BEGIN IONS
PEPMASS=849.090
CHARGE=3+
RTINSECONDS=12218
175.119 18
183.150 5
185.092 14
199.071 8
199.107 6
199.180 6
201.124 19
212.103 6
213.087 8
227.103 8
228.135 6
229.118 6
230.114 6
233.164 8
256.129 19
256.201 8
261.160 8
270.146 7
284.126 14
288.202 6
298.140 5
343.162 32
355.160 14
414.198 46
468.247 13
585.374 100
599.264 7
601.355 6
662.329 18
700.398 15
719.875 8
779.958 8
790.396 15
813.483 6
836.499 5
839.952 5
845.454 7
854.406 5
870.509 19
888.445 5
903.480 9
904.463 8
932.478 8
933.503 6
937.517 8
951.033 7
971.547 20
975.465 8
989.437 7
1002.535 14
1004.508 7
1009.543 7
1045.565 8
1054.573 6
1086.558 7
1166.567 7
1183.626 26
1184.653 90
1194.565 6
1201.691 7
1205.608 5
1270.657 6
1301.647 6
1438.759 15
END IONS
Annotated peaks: 175.119 is y1 | 233.164 is a2 | 256.129 is internal-PAS | 261.160 is b2 | 585.374 is y5 | 599.264 is internal-PDTGLD | 700.398 is y6 | 719.875 is y14^2+ | 813.483 is y7 | 870.509 is y8 | 971.547 is y9 | 989.437 is b8-H2O | 1086.558 is y10 | 1183.626 is y11 | 1270.657 is y12 | 1438.759 is y14
Assignment: FLQTEDSWVPASPDTGLDPLTVR at M+1 (high, 90%)
Elemental formula: C114H174N28O38; Calculated monoisotopic mass: 2543.2544 Da; Backbone bonds with an ion: 11 of 22; From protein: Ribonuclease P protein subunit p25-like protein (RPP25L, Q8N5L8); Taxon: Homo sapiens

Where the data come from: Biological source: Homo sapiens. Sample conditions: material: colon mucosa biopsy (sigmoid); clinical group: healthy control; method: nanoLC C18, Q Exactive Plus, positive DDA, label-free. The peptides come from proteins digested with trypsin. Note that fragmentation was by HCD.